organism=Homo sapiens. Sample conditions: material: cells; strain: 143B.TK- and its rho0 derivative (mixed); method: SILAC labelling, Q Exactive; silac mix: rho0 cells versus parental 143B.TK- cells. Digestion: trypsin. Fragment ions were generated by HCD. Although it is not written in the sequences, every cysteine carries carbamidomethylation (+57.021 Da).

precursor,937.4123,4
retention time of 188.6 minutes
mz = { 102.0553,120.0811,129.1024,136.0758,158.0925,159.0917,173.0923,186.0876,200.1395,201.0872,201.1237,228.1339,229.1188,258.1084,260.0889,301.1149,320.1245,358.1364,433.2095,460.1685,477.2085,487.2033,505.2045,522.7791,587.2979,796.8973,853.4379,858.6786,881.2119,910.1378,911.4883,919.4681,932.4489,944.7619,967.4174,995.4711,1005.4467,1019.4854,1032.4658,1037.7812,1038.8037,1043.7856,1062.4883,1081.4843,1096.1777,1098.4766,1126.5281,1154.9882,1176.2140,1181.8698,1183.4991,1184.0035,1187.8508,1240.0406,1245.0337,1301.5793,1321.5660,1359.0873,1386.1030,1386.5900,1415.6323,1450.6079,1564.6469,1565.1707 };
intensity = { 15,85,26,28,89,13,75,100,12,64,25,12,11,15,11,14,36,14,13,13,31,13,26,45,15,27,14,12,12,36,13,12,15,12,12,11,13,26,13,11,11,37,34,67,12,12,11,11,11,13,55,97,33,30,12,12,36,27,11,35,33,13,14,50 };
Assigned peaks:
- 522.7791: y8²⁺
- 587.2979: y9²⁺
- 1154.9882: y19²⁺
- 1183.4991: y20²⁺
- 1240.0406: y21²⁺
- 1321.5660: y22²⁺
- 1386.1030: y23²⁺
- 1450.6079: y24²⁺
- 967.4174: y24³⁺
- 1564.6469: y26²⁺
- 186.0876: b2
- 301.1149: b3
- 358.1364: b4
- 505.2045: b5
- 487.2033: b5-H2O
- 158.0925: a2
- 477.2085: a5
- 320.1245: internal DGF
- 433.2095: internal DGFI
- 460.1685: internal NTDE
- 102.0553: imm. E
- 120.0811: imm. F
- 136.0758: imm. Y
- 159.0917: imm. W
- 1184.0035: y20²⁺ M+1
Peptide candidates: {"NADGFIDLEEYIGDMYSHDGNTDEPEWVKTER with an M+1 precursor": "strong"}
Backbone bonds with an ion: 13 of 31 | Taxon: Homo sapiens | Order not shown by the fragments: N1-A2, D7-L8, D14-D23, P25-R32